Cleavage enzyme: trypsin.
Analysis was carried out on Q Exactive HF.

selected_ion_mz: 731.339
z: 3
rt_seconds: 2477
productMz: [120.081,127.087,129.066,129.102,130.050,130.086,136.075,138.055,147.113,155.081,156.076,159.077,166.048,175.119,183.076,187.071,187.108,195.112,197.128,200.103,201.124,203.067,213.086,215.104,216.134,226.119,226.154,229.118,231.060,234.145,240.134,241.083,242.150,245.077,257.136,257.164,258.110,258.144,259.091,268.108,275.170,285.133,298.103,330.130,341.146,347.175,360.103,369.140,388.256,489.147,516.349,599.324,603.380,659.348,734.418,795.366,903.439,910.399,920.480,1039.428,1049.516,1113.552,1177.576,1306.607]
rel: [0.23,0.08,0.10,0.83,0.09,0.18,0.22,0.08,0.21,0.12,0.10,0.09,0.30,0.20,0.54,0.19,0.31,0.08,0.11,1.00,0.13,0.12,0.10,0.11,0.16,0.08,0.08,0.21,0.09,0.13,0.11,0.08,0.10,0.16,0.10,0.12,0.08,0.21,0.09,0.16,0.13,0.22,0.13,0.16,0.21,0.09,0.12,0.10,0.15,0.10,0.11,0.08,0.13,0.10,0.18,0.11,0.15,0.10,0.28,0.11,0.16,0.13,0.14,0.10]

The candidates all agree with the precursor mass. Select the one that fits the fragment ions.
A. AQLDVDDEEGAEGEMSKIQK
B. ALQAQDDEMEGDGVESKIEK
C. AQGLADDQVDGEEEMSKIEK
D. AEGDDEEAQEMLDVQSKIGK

A, sequence AQLDVDDEEGAEGEMSKIQK. How many b and y ions does each candidate match? 11 for A, 1 for B, 2 for C and 2 for D.

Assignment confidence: 0.99
Fragment ions: 147.11 -> y1; 275.17 -> y2; 388.26 -> y3; 516.35 -> y4; 603.38 -> y5; 734.42 -> y6; 920.48 -> y8; 1049.52 -> y9; 1177.58 -> y11; 1306.61 -> y12; 200.10 -> b2; 129.10 -> y1-H2O; 130.09 -> y1-NH3; 258.14 -> y2-NH3; 903.44 -> y8-NH3; 183.08 -> b2-NH3; 258.11 -> EGA internal; 330.13 -> DVD internal; 347.18 -> MSK internal; 360.10 -> DDE internal; 489.15 -> DDEE internal